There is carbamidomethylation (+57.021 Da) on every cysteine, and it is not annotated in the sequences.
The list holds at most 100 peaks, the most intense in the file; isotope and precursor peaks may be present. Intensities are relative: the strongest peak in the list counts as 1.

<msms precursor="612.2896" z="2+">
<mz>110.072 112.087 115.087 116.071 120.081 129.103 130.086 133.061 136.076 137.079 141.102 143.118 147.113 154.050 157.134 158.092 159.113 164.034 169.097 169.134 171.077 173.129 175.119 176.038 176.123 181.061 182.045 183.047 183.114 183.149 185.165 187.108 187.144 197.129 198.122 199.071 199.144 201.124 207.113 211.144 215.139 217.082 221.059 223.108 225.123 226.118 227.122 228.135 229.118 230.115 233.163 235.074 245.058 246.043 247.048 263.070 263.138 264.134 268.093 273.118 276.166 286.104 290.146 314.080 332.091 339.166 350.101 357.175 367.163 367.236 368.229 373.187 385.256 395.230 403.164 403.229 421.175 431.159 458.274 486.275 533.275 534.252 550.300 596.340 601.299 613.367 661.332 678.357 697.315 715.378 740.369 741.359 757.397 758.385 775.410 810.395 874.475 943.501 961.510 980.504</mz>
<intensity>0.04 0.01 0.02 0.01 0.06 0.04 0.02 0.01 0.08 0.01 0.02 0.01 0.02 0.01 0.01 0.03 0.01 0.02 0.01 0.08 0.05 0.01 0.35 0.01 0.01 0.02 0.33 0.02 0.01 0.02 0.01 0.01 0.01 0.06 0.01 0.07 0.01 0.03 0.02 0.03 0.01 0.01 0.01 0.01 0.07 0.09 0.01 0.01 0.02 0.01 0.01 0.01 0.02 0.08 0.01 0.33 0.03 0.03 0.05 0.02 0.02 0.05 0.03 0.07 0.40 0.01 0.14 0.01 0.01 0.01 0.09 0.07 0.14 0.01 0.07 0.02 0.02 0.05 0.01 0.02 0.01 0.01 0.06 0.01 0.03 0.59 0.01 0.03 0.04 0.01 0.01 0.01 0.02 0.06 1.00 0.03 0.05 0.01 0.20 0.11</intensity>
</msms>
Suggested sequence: DM[+15.9949]SVPQFIDR
Confidence: confident
Molecular formula: C52H82N14O18S
Share of listed intensity explained: 58%
Bonds covered: 8 of 9
Precursor neutral mass: 1222.565 Da
Order not fixed by the main ion series: D1-M2
Fragment ions:
175.119 y1
290.146 y2
403.229 y3
550.300 y4
678.357 y5
775.410 y6
874.475 y7
961.510 y8
263.070 b2
350.101 b3
158.092 y1-NH3
273.118 y2-NH3
533.275 y4-NH3
661.332 y5-NH3
757.397 y6-H2O
758.385 y6-NH3
943.501 y8-H2O
199.071 b2-CH4SO
245.058 b2-H2O
286.104 b3-CH4SO
332.091 b3-H2O
431.159 b4-H2O
235.074 a2
159.113 int(SV-CO)
169.097 int(SV-H2O)
169.134 int(VP-CO)
187.108 int(SV)
197.129 int(VP)
198.122 int(PQ-CO)
201.124 int(ID-CO)
226.118 int(PQ)
229.118 int(ID)
373.187 int(PQF)
486.275 int(PQFI)
601.299 int(PQFID)
112.087 immonium R-NH3
120.081 immonium F
176.123 y1 13C
227.122 int(PQ) 13C

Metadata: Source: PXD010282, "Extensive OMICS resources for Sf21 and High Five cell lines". Species in the dataset: Spodoptera frugiperda and Trichoplusia ni. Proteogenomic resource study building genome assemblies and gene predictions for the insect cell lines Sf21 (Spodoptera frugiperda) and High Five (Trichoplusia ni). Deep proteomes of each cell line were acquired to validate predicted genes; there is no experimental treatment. Sample conditions: strain: Sf21; material: cells; extract: tryptic peptides, high pH reversed-phase prefractionated; method: MaxQuant Andromeda peak list, HCD FTMS. Enzymatic digestion was performed using trypsin. Note that fragments of known charge are reported as if singly charged.